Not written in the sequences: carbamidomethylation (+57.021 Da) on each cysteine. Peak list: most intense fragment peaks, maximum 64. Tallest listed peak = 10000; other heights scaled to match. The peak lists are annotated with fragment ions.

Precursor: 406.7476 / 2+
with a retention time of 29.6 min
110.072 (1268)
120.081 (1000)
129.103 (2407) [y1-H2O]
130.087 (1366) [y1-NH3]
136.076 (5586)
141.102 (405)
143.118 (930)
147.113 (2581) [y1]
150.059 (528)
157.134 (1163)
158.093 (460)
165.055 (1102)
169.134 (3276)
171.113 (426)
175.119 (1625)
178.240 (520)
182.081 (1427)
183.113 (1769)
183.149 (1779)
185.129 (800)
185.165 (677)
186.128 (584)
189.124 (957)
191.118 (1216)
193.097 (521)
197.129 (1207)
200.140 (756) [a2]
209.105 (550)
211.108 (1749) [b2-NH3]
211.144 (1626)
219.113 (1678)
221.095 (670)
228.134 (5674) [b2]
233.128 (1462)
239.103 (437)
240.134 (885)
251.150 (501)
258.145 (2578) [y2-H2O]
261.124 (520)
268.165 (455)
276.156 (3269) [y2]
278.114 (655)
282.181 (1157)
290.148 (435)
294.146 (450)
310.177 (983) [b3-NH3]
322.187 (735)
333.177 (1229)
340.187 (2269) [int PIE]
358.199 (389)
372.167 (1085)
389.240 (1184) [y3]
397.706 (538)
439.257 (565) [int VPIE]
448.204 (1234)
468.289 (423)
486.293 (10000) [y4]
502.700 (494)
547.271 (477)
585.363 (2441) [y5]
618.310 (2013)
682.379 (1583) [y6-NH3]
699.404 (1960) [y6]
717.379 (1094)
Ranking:
1) LNVPIEK: almost certain
Calculated monoisotopic mass: 811.4804 Da; Precursor error: +0.4 ppm; Matched intensity: 45%; Cleavages seen: 6 of 6; Protein match: CoA enzyme activase (Moth_1743, Q2RHP5); Precursor neutral mass: 811.481 Da; Order not fixed by the main ion series: none

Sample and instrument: Sample species: Moorella thermoacetica ATCC 39073. Conditions of this sample: strain: ATCC 39073. Proteins were digested with trypsin. The measurements used Orbitrap Fusion Lumos as the mass spectrometer and HCD for fragmentation.